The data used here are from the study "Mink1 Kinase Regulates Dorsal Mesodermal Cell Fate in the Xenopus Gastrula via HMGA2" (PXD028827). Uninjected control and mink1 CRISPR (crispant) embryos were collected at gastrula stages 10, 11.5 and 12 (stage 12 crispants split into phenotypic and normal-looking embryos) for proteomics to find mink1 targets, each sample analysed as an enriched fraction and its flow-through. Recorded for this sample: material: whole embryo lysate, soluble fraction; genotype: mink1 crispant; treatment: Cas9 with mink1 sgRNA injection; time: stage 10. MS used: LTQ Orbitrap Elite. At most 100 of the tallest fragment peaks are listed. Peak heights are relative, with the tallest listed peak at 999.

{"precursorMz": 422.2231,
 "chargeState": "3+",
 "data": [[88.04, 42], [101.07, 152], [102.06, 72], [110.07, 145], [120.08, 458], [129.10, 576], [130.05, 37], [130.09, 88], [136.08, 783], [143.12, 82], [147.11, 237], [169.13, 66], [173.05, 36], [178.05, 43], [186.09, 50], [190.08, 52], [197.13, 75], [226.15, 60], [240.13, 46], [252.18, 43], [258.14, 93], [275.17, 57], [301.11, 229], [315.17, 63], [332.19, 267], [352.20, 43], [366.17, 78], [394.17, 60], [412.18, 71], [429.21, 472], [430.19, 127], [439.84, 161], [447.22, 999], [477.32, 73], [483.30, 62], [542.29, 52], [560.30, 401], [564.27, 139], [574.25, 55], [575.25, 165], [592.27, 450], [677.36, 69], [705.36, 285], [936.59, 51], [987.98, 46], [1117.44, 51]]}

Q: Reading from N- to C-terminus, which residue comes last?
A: K = lysine.

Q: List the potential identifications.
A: KGNEYIIN(+0.98)GQK (prob. 99%)

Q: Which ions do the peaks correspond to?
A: 101.07 Imm-Q | 102.06 Imm-E | 129.10 y1-H2O | 130.09 y1-NH3 | 136.08 Imm-Y | 147.11 y1 | 173.05 int(N(+0.98)G) | 186.09 int(GQ) | 258.14 y2-NH3 | 275.17 y2 | 301.11 int(GNE) | 315.17 y3-NH3 | 332.19 y3 | 412.18 b4-NH3 | 429.21 b4 | 430.19 y4-NH3 | 447.22 y4 | 560.30 y5 | 564.27 a5 | 574.25 b5-H2O | 575.25 b5-NH3 | 592.27 b5 | 677.36 a6 | 705.36 b6

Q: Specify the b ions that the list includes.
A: b4, b5 and b6.

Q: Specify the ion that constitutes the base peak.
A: m/z 447.22 = y4; the last 4 residues (NGQK), charge 1+.